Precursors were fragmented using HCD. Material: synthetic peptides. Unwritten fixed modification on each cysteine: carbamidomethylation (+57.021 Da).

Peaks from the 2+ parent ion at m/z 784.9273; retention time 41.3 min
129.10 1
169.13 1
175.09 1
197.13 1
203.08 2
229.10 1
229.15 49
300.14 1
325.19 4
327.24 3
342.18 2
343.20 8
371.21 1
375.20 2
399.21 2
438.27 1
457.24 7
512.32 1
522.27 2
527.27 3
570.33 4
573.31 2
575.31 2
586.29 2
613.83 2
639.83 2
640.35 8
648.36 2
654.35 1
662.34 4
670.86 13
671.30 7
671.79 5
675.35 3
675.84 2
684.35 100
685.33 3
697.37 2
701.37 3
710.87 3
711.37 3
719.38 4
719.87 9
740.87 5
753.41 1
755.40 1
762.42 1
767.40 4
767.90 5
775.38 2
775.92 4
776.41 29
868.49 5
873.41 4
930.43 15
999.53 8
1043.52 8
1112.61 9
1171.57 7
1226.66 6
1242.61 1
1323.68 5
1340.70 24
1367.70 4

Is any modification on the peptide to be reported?
No modification to report.

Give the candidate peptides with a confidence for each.
* KVVGQQDLMINNPL [99%]

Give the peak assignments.
y(2)	229.15
y(3)	343.20
y(4)	457.24
y(5)	570.33
y(6)	701.37
y(11)	1242.61
b(3)	327.24
b(5)	512.32
b(7)	755.40
b(8)	868.49
b(9)	999.53
b(10)	1112.61
b(11)	1226.66
b(11)++	613.83
b(12)	1340.70
b(12)++	670.86
b(13)++	719.38
y(3)-H2O	325.19
b(12)-NH3	1323.68
b(12)-NH3++	662.34
b(13)-NH3++	710.87
parent-H2O++	775.92
parent-NH3++	776.41
INN internal	342.18

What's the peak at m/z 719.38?
The ion b(13)++ accounts for m/z 719.38: the first 13 residues (KVVGQQDLMINNP), charge 2+.